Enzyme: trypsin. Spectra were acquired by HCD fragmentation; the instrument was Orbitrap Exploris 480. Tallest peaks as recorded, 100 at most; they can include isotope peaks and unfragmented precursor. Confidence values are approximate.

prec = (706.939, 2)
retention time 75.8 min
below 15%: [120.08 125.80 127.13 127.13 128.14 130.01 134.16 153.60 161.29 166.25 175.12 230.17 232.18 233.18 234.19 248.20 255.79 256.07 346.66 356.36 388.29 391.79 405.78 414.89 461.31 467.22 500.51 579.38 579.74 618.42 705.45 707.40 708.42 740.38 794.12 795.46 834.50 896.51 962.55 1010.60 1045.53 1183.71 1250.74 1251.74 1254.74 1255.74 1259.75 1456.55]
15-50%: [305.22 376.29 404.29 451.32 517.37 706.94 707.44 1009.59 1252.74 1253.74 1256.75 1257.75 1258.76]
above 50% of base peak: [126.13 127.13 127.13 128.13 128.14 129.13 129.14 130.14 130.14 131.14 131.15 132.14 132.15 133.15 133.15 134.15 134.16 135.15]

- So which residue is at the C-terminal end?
  K (lysine).

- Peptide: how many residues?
  Its length is 7 residues.

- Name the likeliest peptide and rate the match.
  (+304.21)-VLTSEQK(+304.21) [very high, 98%]

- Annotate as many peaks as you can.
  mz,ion
451.32,y1+
579.38,y2+
795.46,y4+
896.51,y5+
1009.59,y6+
404.29,b1+
517.37,b2+
618.42,b3+
834.50,b5+
962.55,b6+
376.29,a1+
706.94,p++
305.22,cleaved tag
126.13,reporter ion
127.13,reporter ion
127.13,reporter ion
127.13,reporter ion
127.13,reporter ion
128.13,reporter ion
128.14,reporter ion
128.14,reporter ion
129.13,reporter ion
129.14,reporter ion
130.14,reporter ion
130.14,reporter ion
131.14,reporter ion
131.15,reporter ion
132.14,reporter ion
132.15,reporter ion
133.15,reporter ion
133.15,reporter ion
134.15,reporter ion
134.16,reporter ion
134.16,reporter ion
135.15,reporter ion
707.44,p++ isotope
1010.60,y6+ isotope

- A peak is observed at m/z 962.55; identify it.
  m/z 962.55 is due to b6+, that is, the first 6 residues (VLTSEQ), charge 1+.